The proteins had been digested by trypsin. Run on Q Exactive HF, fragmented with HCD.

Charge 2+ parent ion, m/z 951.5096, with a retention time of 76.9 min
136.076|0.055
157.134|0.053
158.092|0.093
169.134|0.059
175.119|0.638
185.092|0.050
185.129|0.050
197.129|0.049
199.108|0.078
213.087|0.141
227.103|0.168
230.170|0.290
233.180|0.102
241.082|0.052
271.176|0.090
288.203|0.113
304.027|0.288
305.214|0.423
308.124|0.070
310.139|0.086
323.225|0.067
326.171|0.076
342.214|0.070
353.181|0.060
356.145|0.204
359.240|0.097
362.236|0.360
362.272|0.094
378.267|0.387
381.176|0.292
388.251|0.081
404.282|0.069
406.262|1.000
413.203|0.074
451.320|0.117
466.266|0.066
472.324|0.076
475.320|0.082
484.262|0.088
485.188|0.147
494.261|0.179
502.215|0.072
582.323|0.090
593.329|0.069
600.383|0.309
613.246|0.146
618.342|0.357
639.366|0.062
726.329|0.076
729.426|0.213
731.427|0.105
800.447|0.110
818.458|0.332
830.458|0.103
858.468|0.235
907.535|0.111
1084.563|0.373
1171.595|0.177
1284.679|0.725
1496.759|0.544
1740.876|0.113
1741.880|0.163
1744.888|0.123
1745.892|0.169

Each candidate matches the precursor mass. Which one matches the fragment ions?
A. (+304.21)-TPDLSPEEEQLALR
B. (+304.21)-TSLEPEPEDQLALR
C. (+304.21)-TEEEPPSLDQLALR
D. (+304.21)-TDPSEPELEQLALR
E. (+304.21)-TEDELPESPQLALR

Option A.

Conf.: near certain
Fragment ions:
internal LA-CO: 157.134
y1-NH3: 158.092
y1: 175.119
internal SP: 185.092
internal LA: 185.129
internal PE-CO: 199.108
internal PD: 213.087
internal PE: 227.103
y2-NH3: 271.176
y2: 288.203
intact tag: 305.214
internal PDL: 326.171
y3-NH3: 342.214
internal PEE: 356.145
y3: 359.240
a1: 378.267
b1: 406.262
internal PDLS: 413.203
y4: 472.324
a2: 475.320
internal PEEE: 485.188
y8(2+): 494.261
y5: 600.383
internal PEEEQ: 613.246
b3: 618.342
internal PEEEQL: 726.329
y6: 729.426
b4: 731.427
b5-H2O: 800.447
b5: 818.458
y7: 858.468
y9: 1084.563
y10: 1171.595
y11: 1284.679
y13: 1496.759